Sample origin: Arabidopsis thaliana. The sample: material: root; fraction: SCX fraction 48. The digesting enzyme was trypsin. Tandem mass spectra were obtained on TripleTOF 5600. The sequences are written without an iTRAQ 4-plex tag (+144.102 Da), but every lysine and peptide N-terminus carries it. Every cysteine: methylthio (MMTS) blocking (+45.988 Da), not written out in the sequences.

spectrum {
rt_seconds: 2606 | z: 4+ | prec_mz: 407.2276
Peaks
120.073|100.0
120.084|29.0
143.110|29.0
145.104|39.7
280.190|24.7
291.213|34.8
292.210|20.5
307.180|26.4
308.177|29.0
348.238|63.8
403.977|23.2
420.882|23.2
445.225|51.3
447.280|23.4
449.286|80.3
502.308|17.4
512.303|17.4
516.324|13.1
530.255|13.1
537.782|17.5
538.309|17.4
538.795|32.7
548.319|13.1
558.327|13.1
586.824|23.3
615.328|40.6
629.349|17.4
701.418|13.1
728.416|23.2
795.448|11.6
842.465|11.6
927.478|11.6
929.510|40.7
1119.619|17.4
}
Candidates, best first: {"YHLGLSNFTTGK": "almost certain, 99%"}
Elemental formula: C69[13C]6H116N18[15N]2O20
Monoisotopic mass: 1624.8817 Da
Mass error: -0.2 ppm
Explained intensity: 41%
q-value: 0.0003
Measured neutral mass: 1624.881 Da
Order not fixed by the main ion series: L3-G4, S6-N7
Ions assigned: 291.213: y1, 308.177: b1, 348.238: y2, 445.225: b2, 449.286: y3, 538.795: b8²⁺, 615.328: b4, 728.416: b5, 929.510: b7